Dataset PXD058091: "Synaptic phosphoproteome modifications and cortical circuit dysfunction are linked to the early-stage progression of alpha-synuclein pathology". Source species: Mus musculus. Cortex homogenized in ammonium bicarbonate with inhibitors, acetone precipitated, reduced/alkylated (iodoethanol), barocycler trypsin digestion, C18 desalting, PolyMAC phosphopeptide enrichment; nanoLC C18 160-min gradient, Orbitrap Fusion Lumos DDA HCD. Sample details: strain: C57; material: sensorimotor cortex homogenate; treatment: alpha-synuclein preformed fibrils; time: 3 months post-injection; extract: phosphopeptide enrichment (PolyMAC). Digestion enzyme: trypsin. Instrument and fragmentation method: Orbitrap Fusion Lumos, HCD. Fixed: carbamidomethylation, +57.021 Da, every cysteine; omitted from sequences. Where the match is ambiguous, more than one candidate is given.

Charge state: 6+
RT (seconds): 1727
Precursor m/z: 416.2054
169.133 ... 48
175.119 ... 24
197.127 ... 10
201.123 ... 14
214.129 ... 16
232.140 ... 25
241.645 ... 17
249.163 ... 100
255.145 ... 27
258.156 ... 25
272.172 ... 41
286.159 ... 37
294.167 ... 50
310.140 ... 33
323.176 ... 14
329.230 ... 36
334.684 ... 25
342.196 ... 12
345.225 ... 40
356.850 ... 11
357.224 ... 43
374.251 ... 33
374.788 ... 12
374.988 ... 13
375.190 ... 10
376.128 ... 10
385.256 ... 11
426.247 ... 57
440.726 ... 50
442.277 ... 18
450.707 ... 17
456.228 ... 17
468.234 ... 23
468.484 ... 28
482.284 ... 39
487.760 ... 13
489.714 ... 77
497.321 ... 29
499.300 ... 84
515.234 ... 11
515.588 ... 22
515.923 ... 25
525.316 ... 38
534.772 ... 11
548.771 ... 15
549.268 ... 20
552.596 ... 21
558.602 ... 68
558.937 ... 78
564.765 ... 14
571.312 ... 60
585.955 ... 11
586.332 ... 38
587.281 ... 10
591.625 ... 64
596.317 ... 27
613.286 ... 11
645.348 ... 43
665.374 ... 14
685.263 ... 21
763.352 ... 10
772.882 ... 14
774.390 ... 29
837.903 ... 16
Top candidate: RTVS[Phospho]VPVEGRPHGEHEYHLGR (99%)
PTMs: phosphorylation on S4
Elemental formula: C104H163N36O34P
Matched intensity: 39%
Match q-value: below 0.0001
Protein: Ras/Rap GTPase-activating protein SynGAP (Syngap1, F6SEU4)
Location: 84-104
Species: Mus musculus
Order taken from the database: R1-T2, S4-P6, G9-E14
Assigned peaks: 175.119 (y1), 214.129 (y2-H2O), 232.140 (y2), 241.645 (y4^2+), 258.156 (b2), 323.176 (y5^2+), 329.230 (a3), 345.225 (y3), 357.224 (b3), 426.247 (b4-H3PO4), 456.228 (y7^2+), 482.284 (y4), 515.588 (y13^3+), 515.923 (y13^3+ iso1), 525.316 (b5-H3PO4), 558.602 (y14^3+), 558.937 (y14^3+ iso1), 591.625 (y15^3+), 645.348 (y5), 772.882 (y13^2+), 774.390 (y6)